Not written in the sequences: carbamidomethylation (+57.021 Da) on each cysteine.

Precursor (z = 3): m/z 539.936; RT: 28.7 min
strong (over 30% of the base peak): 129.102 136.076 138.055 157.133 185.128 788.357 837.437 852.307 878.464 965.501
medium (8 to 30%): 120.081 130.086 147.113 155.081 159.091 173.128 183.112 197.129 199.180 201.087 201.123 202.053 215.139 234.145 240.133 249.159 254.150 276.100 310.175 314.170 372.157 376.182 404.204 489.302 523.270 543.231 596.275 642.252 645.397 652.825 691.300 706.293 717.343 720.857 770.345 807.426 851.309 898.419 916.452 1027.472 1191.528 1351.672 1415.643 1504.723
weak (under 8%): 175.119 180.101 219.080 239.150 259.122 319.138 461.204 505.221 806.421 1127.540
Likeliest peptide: LAEIM[Oxidation]QKPWENDK
Probability: 0.99
Alternatives: none close
Chemical formula: C71H112N18O23S
Protein: V-type proton ATPase subunit H (SMACR_04272, A0A8S9A232)
Residues: 406-418
Measured neutral mass: 1616.786 Da
Order taken from the database: M5-Q6, N11-D12
Peak annotations: y1-H2O (129.102) | y1-NH3 (130.086) | y1 (147.113) | a2 (157.133) | immonium W (159.091) | b2 (185.128) | b3 (314.170) | y3 (376.182) | internal AEIM[Oxidation] (461.204) | y4 (505.221) | y9^2 (596.275) | internal PWEND (642.252) | y10^2 (652.825) | y5 (691.300) | y11^2 (717.343) | y6-H2O (770.345) | y6 (788.357) | y7 (916.452) | y8-NH3 (1027.472) | y9-CH4SO (1127.540) | y9 (1191.528) | y11-H2O (1415.643) | y12 (1504.723)

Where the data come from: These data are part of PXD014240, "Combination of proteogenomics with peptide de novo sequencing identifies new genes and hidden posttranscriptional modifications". The sample was sourced from Sordaria macrospora. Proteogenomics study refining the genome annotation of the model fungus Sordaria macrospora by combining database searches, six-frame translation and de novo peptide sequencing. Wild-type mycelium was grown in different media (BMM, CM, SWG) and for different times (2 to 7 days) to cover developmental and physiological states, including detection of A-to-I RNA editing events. Experimental condition: strain: R19027 (wild type); genotype: wild type; genome: PRJNA391581; material: mycelium; time: 7 days; medium: BMM liquid medium; method: trypsin digestion, pH 8. The sample was digested using trypsin.